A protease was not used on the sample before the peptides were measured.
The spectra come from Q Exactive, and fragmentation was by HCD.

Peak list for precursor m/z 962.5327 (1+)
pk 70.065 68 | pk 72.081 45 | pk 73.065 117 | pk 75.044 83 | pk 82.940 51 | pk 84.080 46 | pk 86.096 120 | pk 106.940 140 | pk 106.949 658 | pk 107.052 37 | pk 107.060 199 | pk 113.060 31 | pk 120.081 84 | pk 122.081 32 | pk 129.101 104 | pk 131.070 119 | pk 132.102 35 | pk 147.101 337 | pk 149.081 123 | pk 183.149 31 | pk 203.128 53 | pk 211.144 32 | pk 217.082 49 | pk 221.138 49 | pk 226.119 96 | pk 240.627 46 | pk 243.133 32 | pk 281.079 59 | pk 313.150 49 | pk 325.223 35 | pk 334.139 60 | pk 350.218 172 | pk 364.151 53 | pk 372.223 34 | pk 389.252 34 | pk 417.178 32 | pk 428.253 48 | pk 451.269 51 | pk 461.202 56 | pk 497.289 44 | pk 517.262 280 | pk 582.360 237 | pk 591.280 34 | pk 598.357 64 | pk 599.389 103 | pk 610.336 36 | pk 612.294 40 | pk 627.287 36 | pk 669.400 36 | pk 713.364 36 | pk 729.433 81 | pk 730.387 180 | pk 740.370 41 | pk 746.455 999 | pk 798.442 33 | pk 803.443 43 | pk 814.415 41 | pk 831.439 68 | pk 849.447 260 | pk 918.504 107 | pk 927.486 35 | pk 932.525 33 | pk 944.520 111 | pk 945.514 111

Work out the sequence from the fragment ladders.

A neutral mass of 961.525 Da follows from the precursor at m/z 962.5327 with charge 1+.

y ions in order from the C-terminus, measured from water plus a proton (19.018):
y1 132.102: +113.084 = L/I
y3 389.252: +257.150 = perhaps E + K, or R + T (order unknown)
y5 599.389: +210.137 = perhaps L/I + P (order unknown)
y6 746.455: +147.066 = F
Whole peptide (MH+) minus the last y ion: 216.08 = perhaps C + L/I, or D + T, or E + S (order unknown)

b series, N-terminal residue first, counted from a proton (1.007):
b2 217.082: +216.075 = perhaps C + L/I, or D + T, or E + S (order unknown)
b3 364.151: +147.069 = F
b4 461.202: +97.051 = P
b6 730.387: +269.185 = perhaps L/I + R (order unknown)
b7 831.439: +101.052 = T
Last b -> MH+ - H2O (whole peptide): 113.08 = L/I

From b 461.202, y 389.252 and the neutral mass: 113.09 = L/I
From b 730.387, y 389.252 and the neutral mass: 156.10 = R

These steps get as far as <gap 216.075>FPLRTL, leaving the gaps open. Leu and Ile weigh the same, so both are written L.

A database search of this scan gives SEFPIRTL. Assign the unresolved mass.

The gap of 216.075 is SE, calculated 216.075.
The whole peptide comes to 961.523 Da, against 961.525 measured.

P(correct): 99%
Fragment ions: 746.46 [y6] | 582.36 [y5-NH3] | 730.39 [b6] | 86.10 [imm L/I] | 945.51 [prec-NH3] | 944.52 [prec-H2O] | 599.39 [y5] | 120.08 [imm F] | 729.43 [y6-NH3] | 70.07 [imm P] | 831.44 [b7] | 461.20 [b4] | 364.15 [b3] | 217.08 [b2] | 803.44 [a7] | 814.42 [b7-NH3] | 713.36 [b6-NH3] | 132.10 [y1] | 389.25 [y3]